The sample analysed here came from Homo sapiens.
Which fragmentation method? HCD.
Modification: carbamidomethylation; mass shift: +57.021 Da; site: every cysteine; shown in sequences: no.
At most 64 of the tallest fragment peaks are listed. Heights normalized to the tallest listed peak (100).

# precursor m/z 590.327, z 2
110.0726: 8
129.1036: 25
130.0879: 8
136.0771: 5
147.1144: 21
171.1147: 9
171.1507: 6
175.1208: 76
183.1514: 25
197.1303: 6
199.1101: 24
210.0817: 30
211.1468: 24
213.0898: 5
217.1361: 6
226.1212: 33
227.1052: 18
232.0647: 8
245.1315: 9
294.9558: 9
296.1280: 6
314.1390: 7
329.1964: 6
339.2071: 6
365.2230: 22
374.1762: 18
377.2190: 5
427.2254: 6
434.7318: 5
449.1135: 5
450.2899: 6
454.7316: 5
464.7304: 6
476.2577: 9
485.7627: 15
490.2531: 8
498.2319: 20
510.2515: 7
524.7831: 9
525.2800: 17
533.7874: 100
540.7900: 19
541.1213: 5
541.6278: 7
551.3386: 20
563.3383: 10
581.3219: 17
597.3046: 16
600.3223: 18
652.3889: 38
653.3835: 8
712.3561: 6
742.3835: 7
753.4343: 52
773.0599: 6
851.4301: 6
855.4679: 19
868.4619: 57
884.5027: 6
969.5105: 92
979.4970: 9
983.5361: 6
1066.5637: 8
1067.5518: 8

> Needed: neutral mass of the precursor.
1178.639 Da. Working: subtract the proton mass 1.00728 from the m/z, then multiply by 2.

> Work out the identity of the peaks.
internal-PT-CO 171.11
y1 175.12
a2 183.15
internal-PT 199.11
b2 211.15
internal-PTD-H2O 296.13
internal-PTD 314.14
y6 2+ 377.22
b4 427.23
y7 2+ 434.73
y3 450.29
y8-H2O 2+ 476.26
y9-H2O 2+ 524.78
y9-NH3 2+ 525.28
y9 2+ 533.79
y4 551.34
precursor-H2O 2+ 581.32
y5 652.39
b7-H2O 712.36
y6 753.43
y7-NH3 851.43
y7 868.46
y8 969.51
y9 1066.56

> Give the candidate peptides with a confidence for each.
LPTDTTTFKR, very high

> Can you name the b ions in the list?
b2 and b4.